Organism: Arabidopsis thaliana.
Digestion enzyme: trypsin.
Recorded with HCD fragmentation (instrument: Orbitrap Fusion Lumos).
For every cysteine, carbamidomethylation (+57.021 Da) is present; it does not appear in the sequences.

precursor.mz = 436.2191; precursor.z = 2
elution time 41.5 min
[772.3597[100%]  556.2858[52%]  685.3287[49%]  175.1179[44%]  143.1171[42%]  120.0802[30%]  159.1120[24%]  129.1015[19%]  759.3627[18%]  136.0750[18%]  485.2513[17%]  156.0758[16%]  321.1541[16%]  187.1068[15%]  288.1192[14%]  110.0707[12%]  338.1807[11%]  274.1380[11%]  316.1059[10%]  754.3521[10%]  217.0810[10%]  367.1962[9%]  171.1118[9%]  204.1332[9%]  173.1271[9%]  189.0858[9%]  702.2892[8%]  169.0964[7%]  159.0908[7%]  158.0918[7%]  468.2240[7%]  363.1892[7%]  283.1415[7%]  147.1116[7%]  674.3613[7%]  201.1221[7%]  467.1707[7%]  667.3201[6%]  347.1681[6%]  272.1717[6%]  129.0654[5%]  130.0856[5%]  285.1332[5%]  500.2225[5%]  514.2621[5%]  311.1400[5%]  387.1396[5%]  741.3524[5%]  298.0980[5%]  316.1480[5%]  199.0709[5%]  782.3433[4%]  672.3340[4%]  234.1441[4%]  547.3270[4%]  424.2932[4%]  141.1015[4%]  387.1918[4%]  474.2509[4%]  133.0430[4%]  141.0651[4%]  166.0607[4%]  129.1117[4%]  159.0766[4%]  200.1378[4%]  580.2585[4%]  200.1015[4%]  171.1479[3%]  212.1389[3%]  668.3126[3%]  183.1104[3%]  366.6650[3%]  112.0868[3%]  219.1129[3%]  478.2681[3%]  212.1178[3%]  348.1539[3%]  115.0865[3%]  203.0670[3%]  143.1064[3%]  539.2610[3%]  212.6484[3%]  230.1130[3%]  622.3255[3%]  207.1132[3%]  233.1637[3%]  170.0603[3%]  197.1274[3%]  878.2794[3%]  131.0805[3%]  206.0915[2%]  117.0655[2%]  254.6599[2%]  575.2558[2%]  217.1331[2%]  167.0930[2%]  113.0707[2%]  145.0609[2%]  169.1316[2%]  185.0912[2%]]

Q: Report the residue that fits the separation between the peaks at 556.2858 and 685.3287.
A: Gap 129.0429: glutamate (E), residue mass 129.0426.

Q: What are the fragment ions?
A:
  175.1179 y1
  338.1807 y2
  485.2513 y3
  556.2858 y4
  685.3287 y5
  772.3597 y6
  187.1068 b2
  316.1480 b3
  158.0918 y1-NH3
  321.1541 y2-NH3
  468.2240 y3-NH3
  539.2610 y4-NH3
  667.3201 y5-H2O
  754.3521 y6-H2O
  169.0964 b2-H2O
  159.1120 a2
  189.0858 int(SE-CO)
  199.0709 int(SE-H2O)
  217.0810 int(SE)
  219.1129 int(AF)
  283.1415 int(FY-CO)
  288.1192 int(SEA)
  311.1400 int(FY)
  348.1539 int(EAF)
  112.0868 imm. R-NH3
  120.0802 imm. F
  129.1117 imm. R
  136.0750 imm. Y

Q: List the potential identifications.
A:
#1 VSEAFYR | almost certain, 99%

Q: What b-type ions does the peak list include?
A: b2 and b3.

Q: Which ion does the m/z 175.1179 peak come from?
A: The signal at m/z 175.1179 corresponds to y1, namely the last residue (R), charge 1+.